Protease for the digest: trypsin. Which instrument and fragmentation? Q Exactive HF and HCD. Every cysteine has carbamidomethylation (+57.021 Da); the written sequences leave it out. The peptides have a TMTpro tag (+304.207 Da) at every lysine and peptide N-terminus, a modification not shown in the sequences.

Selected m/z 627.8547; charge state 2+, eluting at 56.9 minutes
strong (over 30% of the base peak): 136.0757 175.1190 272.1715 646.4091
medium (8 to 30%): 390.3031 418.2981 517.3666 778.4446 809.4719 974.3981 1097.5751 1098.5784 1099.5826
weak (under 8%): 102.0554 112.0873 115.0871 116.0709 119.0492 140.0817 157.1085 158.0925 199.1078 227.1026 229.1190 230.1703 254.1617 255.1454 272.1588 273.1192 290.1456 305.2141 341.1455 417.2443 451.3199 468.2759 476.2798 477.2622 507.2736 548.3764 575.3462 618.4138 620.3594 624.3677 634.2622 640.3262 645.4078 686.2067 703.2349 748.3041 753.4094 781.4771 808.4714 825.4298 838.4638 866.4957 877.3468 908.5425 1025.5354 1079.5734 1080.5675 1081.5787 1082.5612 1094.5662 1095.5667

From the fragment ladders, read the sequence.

The precursor at m/z 627.8547 with charge 2+ has a neutral mass of 1253.695 Da.

y ions in order from the C-terminus, measured from water plus a proton (19.018):
y1 175.1190: +156.1012 = R
y2 290.1456: +115.0266 = D
y ion 778.4446: +488.2990 = a gap (residues unknown)
The whole peptide (MH+) lies 476.26 above the last y ion, matching maybe D + G, after taking off the terminal +304.21; order not shown

Series: b; read from: N-terminus; start: a proton (1.007):
b2 477.2622: +476.2549 = maybe D + G, after taking off the terminal +304.21; order not shown
b3 640.3262: +163.0640 = Y
b4 753.4094: +113.0832 = L/I
b5 866.4957: +113.0863 = L/I
Going from the last b ion to the whole peptide (MH+ minus water): 370.20 = a gap (residues unknown)

The complement of y 290.1456 lies 99.07 from b 866.4957: V

Putting the steps together: {476.2549}YLLVDR. This is not a full sequence. L stands for leucine or isoleucine, which have the same mass.

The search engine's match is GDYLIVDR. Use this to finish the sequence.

The gap of 476.2549 is (+304.21)-GD, calculated 476.256.
Total: 1253.694 Da calculated, 1253.695 Da from the precursor.

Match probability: 0.99
Peak assignments: {"imm(R-NH3)": 112.09, "imm(Y)": 136.08, "y1-H2O": 157.11, "y1-NH3": 158.09, "y1": 175.12, "y2-NH3": 273.12, "y2": 290.15, "intact tag": 305.21, "b2": 477.26, "b3": 640.33, "b4": 753.41, "y6": 778.44, "b5": 866.50}